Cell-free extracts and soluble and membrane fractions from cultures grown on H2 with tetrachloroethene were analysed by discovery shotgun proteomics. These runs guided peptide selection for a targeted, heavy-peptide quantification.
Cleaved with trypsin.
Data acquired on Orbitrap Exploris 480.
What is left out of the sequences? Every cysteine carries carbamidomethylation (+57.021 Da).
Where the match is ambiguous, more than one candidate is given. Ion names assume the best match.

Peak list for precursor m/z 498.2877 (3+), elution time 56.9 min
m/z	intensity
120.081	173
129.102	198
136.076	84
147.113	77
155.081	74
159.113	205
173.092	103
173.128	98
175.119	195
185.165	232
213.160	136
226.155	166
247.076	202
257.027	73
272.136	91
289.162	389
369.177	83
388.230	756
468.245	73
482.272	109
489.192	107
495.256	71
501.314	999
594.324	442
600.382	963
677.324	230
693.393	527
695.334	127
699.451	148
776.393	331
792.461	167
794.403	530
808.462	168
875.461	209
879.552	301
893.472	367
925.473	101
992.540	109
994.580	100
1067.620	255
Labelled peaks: 175.119 [y1 +R], 289.162 [y3 +GG], 388.230 [y4 +V], 501.314 [y5 +L], 600.382 [y6 +V], 699.451 [y7 +V], 1067.620 [y11], 695.334 [b7], 794.403 [b8 +V], 893.472 [b9 +V], 992.540 [b10 +V], 272.136 [y3-NH3], 677.324 [b7-H2O], 776.393 [b8-H2O], 875.461 [b9-H2O], 173.092 [a2], 155.081 [internal PG], 185.165 [internal VL-CO], 213.160 [internal VL], 226.155 [internal PK], 369.177 [internal PGDV], 468.245 [internal PGDVV], 495.256 [internal PKPGD], 594.324 [internal PKPGDV]
Interpretation: EAPKPGDVVVLVGGR 0.99
Monoisotopic mass: 1491.8409 Da
Mass error: +0.2 ppm
Intensity explained: 72%
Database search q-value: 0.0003
Measured neutral mass: 1491.841 Da